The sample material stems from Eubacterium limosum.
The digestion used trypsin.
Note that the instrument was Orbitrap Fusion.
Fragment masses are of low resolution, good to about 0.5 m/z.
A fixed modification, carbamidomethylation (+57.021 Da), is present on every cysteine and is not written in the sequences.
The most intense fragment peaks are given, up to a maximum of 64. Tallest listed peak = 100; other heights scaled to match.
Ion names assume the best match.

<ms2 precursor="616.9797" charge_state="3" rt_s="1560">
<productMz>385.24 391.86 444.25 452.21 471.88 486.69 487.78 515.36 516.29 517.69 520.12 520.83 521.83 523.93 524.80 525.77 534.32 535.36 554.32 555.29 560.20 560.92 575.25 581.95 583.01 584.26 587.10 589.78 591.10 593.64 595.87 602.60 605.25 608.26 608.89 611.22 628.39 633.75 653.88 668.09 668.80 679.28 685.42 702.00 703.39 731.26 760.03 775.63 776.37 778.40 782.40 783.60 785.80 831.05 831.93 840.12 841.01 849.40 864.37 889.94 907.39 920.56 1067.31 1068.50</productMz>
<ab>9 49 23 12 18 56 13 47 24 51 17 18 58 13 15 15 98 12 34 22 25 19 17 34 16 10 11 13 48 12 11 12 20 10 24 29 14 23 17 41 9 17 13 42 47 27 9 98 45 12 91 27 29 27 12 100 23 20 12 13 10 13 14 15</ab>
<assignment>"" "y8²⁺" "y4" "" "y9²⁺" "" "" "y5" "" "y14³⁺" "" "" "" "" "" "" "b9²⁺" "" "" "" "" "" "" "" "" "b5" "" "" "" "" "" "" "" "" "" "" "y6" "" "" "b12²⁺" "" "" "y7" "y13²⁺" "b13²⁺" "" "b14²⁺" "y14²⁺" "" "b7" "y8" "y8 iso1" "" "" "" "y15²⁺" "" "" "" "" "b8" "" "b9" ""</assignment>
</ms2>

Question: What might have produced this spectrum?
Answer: AVEFHGHECPGLAIGVR
Confidence: secure, 99%

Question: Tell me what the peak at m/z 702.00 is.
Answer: The ion observed at m/z 702.00 is y13²⁺. It represents the last 13 residues (HGHECPGLAIGVR), charge 2+.

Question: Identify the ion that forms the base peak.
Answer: The ion y15²⁺ gives the peak at m/z 840.12; it corresponds to the last 15 residues (EFHGHECPGLAIGVR), charge 2+.

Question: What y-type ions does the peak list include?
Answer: y4, y5, y6, y7, y8, y9, y13, y14 and y15.